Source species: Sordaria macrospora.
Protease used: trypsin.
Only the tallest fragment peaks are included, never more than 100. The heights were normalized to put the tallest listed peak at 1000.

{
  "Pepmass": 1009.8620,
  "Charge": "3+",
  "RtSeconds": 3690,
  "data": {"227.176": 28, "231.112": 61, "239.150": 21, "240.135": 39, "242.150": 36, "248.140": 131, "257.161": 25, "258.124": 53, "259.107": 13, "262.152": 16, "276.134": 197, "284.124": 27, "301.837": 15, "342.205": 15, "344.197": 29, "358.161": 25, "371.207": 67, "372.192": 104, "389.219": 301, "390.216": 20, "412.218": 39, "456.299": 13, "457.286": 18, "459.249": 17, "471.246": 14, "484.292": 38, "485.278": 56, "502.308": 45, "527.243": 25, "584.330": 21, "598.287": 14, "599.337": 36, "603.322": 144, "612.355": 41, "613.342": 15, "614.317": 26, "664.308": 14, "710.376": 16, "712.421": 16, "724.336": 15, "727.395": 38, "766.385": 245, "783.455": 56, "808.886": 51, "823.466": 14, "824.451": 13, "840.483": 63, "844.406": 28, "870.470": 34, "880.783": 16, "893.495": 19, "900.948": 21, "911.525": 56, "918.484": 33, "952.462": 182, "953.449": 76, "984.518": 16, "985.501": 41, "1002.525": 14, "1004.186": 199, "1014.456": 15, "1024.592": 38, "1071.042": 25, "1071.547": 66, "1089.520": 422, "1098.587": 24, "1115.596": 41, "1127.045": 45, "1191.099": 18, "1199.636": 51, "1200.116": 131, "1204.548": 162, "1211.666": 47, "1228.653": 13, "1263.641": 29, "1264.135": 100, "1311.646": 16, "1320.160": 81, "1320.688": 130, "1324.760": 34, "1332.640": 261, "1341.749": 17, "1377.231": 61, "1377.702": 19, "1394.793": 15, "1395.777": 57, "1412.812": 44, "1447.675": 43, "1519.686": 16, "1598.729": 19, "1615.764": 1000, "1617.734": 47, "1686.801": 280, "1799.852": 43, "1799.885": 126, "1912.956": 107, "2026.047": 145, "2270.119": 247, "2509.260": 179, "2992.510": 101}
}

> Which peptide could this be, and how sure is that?
QFIIQKEDLLLAPADKDHWYGGVQSR (99%)

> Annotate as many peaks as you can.
227.176 is II internal, 240.135 is APA internal, 242.150 is IQ internal, 248.140 is a2, 257.161 is QK internal, 258.124 is b2-H2O, 259.107 is b2-NH3, 262.152 is y2, 276.134 is b2, 284.124 is PAD internal, 342.205 is DLL internal, 358.161 is EDL internal, 371.207 is b3-H2O, 372.192 is b3-NH3, 389.219 is b3, 412.218 is PADK internal, 471.246 is EDLL internal, 484.292 is b4-H2O, 485.278 is b4-NH3, 502.308 is b4, 527.243 is PADKD internal, 603.322 is y6, 612.355 is b5-H2O, 613.342 is b5-NH3, 664.308 is PADKDH internal, 724.336 is y12++, 766.385 is y7, 870.470 is b7-NH3, 952.462 is y8, 984.518 is b8-H2O, 985.501 is b8-NH3, 1002.525 is b8, 1004.186 is p-NH3+++, 1071.042 is y19++, 1089.520 is y9, 1098.587 is b9-NH3, 1115.596 is b9, 1127.045 is y20-NH3++, 1191.099 is y21-NH3++, 1204.548 is y10, 1211.666 is b10-NH3, 1263.641 is y22++, 1324.760 is b11-NH3, 1332.640 is y11, 1394.793 is b12-H2O, 1395.777 is b12-NH3, 1412.812 is b12, 1447.675 is y12, 1598.729 is y14-NH3, 1615.764 is y14, 1686.801 is y15, 1799.885 is y16, 1912.956 is y17, 2026.047 is y18, 2270.119 is y20, 2509.260 is y22-NH3

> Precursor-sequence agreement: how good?
The m/z calculates to 1009.8611, so the error is +0.9 ppm.

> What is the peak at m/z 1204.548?
Peak at m/z 1204.548, assigned y10: the last 10 residues (DHWYGGVQSR), charge 1+.